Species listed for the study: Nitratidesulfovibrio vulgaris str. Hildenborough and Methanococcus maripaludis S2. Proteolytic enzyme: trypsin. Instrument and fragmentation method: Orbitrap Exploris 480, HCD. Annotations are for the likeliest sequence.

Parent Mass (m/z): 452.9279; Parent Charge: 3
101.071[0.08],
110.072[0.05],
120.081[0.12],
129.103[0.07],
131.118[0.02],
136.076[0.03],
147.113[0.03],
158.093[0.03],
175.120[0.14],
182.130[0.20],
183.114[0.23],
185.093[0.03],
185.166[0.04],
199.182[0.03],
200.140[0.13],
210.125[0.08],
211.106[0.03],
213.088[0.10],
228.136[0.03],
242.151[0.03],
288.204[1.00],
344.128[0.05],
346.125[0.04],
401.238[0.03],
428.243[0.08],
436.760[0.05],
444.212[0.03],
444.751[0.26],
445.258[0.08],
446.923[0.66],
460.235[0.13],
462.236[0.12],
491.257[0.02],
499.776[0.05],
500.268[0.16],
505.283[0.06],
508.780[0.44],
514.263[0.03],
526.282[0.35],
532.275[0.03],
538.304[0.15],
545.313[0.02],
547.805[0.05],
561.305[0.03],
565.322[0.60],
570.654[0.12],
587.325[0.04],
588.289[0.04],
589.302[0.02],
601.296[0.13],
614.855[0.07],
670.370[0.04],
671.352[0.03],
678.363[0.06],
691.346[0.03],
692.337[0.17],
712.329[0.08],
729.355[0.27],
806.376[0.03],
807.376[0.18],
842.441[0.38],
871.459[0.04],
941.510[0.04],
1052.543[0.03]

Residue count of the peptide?
A total of 11 residues.

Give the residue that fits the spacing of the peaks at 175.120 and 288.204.
The two peaks differ by 113.084; this matches leucine or isoleucine (L/I), residue mass 113.084.

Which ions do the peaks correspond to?
y1 +R 175.12 | y2 +I 288.20 | y4 +ED 532.28 | y6 2+ +LR 401.24 | y7 2+ +S 444.75 | y8 2+ +Q 508.78 | y9 2+ +I 565.32 | y10 2+ +V 614.86 | b2 +QV 228.14 | y1-NH3 158.09 | y4-H2O 514.26 | y5-H2O 670.37 | y5-NH3 671.35 | y7-NH3 871.46 | y8-H2O 2+ 499.78 | y8-NH3 2+ 500.27 | b2-H2O 210.13 | b2-NH3 211.11 | b5-H2O 538.30 | b9-NH3 1052.54 | b9-H2O 2+ 526.28 | a1 101.07 | a2 200.14 | prec-H2O 3+ 446.92 | int IQ 242.15

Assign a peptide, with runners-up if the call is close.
{"QVIQSLREDIR": 0.99}